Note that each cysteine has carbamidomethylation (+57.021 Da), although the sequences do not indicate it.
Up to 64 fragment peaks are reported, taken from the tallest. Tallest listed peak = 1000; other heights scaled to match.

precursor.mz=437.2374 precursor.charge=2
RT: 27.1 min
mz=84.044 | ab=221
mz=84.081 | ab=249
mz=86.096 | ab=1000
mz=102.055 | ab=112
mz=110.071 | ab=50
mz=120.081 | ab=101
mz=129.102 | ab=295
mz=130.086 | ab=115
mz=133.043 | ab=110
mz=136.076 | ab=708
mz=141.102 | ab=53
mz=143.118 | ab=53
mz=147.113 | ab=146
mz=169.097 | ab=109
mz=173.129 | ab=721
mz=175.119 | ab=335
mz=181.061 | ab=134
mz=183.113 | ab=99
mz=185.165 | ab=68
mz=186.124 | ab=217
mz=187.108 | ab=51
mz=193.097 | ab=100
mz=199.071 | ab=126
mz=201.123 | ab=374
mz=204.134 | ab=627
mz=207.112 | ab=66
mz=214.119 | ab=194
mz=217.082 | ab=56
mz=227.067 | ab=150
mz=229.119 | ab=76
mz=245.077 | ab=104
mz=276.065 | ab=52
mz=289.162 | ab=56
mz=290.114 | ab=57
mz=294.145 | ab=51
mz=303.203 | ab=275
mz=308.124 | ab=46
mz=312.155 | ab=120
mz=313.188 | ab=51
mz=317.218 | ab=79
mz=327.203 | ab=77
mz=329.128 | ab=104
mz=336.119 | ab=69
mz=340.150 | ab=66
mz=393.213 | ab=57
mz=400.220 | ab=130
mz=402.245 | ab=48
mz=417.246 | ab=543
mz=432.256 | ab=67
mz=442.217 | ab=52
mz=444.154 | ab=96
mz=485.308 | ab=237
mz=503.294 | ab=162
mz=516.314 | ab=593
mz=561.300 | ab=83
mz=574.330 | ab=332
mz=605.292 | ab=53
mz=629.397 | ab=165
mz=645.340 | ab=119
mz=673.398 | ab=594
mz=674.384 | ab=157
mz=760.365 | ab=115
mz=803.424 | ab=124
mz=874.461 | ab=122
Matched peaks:
y(1)+ +K	147.11
y(2)+ +G	204.13
y(3)+ +V	303.20
y(4)+ +N	417.25
y(5)+ +V	516.31
y(6)+ +I	629.40
b(2)+ +ED	245.08
y(1)-H2O+	129.10
y(1)-NH3+	130.09
y(2)-H2O+	186.12
y(2)-NH3+	187.11
y(4)-NH3+	400.22
b(2)-H2O+	227.07
b(3)-H2O+	340.15
a(1)+	102.06
a(2)+	217.08
int(VNV)	313.19
int(IVN)	327.20
imm(E-H2O)	84.04
imm(K-NH3)	84.08
imm(L/I)	86.10
Matches:
1. EDIVNVGK	99%
Formula: C37H64N10O14 | Monoisotopic mass: 872.4603 Da | Mass error: -0.1 ppm | Cleavages seen: 6 of 7 | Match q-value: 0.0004 | Observed mass: 872.460 Da | Order taken from the database: E1-D2
Another precursor seems to contribute: TVVATLGGR, 2+, precursor 437.26. Ions: y(1)+ 175.12, b(2)+ 201.12, y(3)+ 289.16, y(4)+ 402.25, y(5)+ 503.29, y(6)+ 574.33, y(7)+ 673.40

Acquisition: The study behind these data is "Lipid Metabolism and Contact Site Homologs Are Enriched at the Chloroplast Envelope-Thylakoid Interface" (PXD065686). Source species: Lathyrus oleraceus. Experimental condition: material: chloroplast membrane fraction; extract: sucrose gradient membrane fraction, in-gel tryptic digest. Digestion of the proteins employed trypsin. MS used: Orbitrap Eclipse.